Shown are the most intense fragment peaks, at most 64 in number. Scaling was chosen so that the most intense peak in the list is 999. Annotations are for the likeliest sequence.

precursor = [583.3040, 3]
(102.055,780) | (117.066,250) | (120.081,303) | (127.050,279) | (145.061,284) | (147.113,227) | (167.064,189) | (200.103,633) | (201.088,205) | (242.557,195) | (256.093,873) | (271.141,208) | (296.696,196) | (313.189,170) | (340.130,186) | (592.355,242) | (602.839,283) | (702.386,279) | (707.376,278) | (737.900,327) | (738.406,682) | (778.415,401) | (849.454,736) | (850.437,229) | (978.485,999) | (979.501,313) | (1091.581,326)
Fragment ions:
m/z 147.113: y1+
m/z 592.355: y5+
m/z 707.376: y6+
m/z 778.415: y7+
m/z 849.454: y8+
m/z 978.485: y9+
m/z 1091.581: y10+
m/z 602.839: y11++
m/z 702.386: y13++
m/z 737.900: y14++
m/z 145.061: b2+
m/z 127.050: b2-H2O+
m/z 256.093: b3-H2O+
m/z 117.066: a2+
m/z 200.103: int AQ
m/z 201.088: int EA
m/z 271.141: int AAQ
m/z 313.189: int AQL
m/z 102.055: Imm-E
m/z 120.081: Imm-F
Leading candidate: GSEAAQLLEAADFAARK [0.99]
Modifications: none | Formula: C75H122N22O26 | Theoretical neutral mass: 1746.8901 Da | Mass error: +0.1 ppm | Species: Homo sapiens | Precursor neutral mass: 1746.890 Da | Order taken from the database: G1-S2, A5-Q6, F13-R16

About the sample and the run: The sample derives from Homo sapiens. Sample conditions: method: Q Exactive, LC-MS/MS. Protease used: trypsin. For these spectra the fragmentation method was HCD.